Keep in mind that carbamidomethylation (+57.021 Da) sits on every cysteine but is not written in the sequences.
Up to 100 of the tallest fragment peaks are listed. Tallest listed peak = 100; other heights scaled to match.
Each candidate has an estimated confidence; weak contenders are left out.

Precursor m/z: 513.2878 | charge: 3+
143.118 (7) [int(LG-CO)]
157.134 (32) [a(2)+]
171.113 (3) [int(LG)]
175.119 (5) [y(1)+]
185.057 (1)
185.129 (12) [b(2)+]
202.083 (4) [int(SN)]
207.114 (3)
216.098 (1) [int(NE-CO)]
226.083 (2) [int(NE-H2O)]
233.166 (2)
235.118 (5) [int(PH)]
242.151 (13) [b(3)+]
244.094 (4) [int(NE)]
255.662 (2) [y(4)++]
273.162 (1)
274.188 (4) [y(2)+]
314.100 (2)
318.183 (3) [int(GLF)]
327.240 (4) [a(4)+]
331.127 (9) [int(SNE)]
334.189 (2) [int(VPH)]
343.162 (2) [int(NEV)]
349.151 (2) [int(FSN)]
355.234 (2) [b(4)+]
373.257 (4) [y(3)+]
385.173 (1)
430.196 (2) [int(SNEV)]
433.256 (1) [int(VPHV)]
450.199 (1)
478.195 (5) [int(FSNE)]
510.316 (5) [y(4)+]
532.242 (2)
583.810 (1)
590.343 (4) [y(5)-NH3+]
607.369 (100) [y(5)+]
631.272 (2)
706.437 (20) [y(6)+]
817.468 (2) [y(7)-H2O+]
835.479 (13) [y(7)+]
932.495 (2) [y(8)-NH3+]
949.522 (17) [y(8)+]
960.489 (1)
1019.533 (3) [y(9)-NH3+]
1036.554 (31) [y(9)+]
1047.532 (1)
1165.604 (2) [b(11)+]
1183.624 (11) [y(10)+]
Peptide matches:
1. ALGLFSNEVPHVVR: 99%
Molecular formula: C70H112N20O19 | Monoisotopic mass: 1536.8413 Da | Intensity explained: 95% | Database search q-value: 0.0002 | Order taken from the database: A1-L2

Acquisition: The sample comes from Mus musculus. Recorded for this sample: strain: EGFP-SSC cell line; material: spermatogonial stem cell lysate; treatment: H3K9me2 peptide bait; time: 48 h differentiation co-culture; extract: biotin-streptavidin peptide pull-down, on-bead digest. Enzyme used for proteolysis: trypsin. The experiment used Orbitrap Fusion Lumos as its mass spectrometer. These are deconvoluted peaks, so an ion of higher charge, the precursor included, can appear at its 1+ m/z.